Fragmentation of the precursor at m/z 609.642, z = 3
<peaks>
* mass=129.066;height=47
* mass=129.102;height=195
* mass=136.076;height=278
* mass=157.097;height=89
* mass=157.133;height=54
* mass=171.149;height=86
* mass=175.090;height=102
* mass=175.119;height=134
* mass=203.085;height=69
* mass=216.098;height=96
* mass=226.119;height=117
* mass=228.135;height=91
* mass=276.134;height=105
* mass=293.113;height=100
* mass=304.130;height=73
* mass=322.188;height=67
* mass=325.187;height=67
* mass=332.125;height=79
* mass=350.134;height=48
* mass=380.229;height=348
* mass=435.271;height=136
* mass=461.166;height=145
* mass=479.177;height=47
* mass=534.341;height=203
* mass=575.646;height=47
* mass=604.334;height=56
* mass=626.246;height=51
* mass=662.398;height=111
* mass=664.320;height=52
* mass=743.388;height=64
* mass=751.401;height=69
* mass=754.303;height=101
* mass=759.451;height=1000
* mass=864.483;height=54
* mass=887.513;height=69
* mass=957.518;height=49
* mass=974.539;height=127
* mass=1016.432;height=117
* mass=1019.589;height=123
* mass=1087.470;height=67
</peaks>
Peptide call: EGYEFQVSQPQVIFR (confidence 99%)
Chemical formula: C84H123N21O25; Matched intensity: 72%; Precursor neutral mass: 1825.904 Da; Order not shown by the fragments: E1-Y3
Marked peaks:
136.08,imm(Y)
175.12,y(1)
216.10,int(SQ)
226.12,int(QP)
228.14,int(QV)
276.13,int(FQ)
293.11,int(YE)
322.19,y(2)
325.19,int(PQV)
332.13,b(3)-18
350.13,b(3)
380.23,y(6)^2
435.27,y(3)
461.17,b(4)-18
479.18,b(4)
534.34,y(4)
626.25,b(5)
662.40,y(5)
754.30,b(6)
759.45,y(6)
887.51,y(7)
957.52,y(8)-17
974.54,y(8)

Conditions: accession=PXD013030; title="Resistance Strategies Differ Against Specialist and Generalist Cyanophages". Experimental condition: organism: Synechococcus; treatment: cyanophage infection. Proteolysis was carried out with trypsin. Which instrument and fragmentation? Q Exactive and HCD.